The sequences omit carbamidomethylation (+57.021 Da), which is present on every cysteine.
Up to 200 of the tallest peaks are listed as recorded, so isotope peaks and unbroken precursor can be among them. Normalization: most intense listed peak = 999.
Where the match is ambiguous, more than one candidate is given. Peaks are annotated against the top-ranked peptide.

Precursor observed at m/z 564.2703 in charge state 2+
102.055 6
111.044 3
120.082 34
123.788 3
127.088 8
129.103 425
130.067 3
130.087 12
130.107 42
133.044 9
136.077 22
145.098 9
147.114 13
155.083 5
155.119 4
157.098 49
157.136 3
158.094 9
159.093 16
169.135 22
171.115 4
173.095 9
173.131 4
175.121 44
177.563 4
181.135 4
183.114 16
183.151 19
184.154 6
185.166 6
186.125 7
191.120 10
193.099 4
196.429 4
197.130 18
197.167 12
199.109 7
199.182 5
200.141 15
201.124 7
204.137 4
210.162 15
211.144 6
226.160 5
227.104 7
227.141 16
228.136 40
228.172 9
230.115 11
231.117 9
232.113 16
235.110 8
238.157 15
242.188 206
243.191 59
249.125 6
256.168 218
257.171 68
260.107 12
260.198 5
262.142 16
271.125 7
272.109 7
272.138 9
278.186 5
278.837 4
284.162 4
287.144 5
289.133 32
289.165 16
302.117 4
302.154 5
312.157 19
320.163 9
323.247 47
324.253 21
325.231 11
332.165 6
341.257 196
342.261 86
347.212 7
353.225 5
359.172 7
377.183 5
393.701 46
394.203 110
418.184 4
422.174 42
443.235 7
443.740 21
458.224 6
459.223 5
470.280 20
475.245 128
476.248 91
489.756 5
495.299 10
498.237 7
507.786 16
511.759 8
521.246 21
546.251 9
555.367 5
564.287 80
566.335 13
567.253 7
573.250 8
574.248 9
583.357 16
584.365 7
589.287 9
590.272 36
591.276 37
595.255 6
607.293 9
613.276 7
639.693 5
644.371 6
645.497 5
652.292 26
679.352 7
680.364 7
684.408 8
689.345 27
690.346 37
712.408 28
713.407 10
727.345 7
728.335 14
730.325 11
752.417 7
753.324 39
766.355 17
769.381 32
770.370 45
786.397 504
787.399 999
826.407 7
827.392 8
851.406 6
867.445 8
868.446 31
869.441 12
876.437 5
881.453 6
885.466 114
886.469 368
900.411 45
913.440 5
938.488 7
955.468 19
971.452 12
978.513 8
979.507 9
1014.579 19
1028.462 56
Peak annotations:
  129.103 a2
  1028.462 y9
  157.098 b2
  422.174 y3
  130.107 a2 13C
  228.136 b3
  120.082 Imm-F
  521.246 y4
  262.142 y2
  200.141 a3
  133.044 Imm-C(cam)
  607.293 b6
  589.287 b6-H2O
Match: VGAFTMVCKD, 0.98
Elemental formula: C48H78N12O15S2 | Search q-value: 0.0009 | Termini: one end was not made by the enzyme | Stretches of unproven order: F4-M6, K9-D10

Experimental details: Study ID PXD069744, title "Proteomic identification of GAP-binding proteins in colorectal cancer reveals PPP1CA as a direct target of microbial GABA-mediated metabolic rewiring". The sample comes from Homo sapiens. Conditions of this sample: strain: RKO; material: cell lysate; health: colorectal cancer; treatment: glyceraldehyde 3-phosphate. Protein digestion was performed with trypsin. The instrument in this experiment was Orbitrap Fusion Lumos; ions were fragmented by HCD.